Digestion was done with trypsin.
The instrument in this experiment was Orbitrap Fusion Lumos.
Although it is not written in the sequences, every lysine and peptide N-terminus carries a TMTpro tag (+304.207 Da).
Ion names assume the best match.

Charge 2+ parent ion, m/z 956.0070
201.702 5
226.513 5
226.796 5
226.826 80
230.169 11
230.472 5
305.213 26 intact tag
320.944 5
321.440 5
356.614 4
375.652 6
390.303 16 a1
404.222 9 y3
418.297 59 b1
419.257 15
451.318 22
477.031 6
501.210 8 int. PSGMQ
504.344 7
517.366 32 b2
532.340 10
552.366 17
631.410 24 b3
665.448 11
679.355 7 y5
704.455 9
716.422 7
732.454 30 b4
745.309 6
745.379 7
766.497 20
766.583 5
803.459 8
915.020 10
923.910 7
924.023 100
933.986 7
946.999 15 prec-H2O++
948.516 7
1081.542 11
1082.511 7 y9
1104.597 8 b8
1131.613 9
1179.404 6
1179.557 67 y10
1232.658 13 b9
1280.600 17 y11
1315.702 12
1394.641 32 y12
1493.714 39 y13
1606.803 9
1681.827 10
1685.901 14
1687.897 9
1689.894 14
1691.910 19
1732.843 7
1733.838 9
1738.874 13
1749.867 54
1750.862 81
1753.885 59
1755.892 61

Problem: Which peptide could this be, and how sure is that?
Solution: LVNTPSGMQFQTQR
Probability correct: 0.99

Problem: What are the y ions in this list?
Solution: y3, y5, y9, y10, y11, y12 and y13.

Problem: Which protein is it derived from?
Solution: Protein BatD (batD, Q6MJI6), residues 82 to 95.